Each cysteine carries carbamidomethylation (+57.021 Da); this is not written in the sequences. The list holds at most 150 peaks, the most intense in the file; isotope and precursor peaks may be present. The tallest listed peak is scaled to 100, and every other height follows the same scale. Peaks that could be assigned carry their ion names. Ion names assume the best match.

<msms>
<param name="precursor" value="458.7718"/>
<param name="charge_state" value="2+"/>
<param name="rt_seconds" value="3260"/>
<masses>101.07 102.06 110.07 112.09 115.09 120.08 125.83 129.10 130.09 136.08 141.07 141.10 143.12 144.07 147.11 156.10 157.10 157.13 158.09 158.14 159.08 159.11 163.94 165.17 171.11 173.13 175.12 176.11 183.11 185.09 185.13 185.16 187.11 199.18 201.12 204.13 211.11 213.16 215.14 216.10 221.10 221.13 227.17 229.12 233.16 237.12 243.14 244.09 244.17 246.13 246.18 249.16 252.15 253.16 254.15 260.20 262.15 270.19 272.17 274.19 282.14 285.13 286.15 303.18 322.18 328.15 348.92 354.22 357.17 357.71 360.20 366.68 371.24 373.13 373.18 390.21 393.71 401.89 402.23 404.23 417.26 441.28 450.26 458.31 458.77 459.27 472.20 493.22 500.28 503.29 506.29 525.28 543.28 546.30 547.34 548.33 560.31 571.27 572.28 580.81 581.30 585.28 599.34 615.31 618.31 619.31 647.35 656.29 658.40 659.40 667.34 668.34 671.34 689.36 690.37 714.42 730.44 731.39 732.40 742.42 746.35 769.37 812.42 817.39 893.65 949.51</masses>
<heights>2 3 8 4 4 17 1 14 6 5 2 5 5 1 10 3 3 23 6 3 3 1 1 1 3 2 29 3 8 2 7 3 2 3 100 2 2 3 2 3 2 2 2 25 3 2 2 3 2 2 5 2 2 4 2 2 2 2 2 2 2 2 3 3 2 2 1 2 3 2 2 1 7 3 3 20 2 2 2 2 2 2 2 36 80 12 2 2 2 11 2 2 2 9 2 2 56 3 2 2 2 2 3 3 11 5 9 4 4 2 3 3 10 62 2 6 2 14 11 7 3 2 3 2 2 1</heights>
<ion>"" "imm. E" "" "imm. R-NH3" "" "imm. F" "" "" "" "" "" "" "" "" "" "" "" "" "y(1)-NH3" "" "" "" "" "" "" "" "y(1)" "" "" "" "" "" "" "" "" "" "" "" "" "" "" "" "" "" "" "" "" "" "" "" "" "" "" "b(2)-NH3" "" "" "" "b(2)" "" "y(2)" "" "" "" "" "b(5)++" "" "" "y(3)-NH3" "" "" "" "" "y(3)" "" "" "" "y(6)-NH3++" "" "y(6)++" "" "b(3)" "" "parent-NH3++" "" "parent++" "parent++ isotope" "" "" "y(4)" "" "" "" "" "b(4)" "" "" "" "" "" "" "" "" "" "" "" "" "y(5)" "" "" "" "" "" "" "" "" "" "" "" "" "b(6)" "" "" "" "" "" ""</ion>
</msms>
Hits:
* LRFEPVR | 0.99
PTMs: none | Chemical formula: C42H69N13O10 | Precursor error: +0.0 ppm | Share of listed intensity explained: 24% | Bond coverage: 6 of 6 | Protein match: Delta(24)-sterol reductase (Dhcr24, Q8VCH6) | Location: 240-246 | Order not shown by the fragments: none

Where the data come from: Organism of origin: Mus musculus. Protease for the digest: trypsin.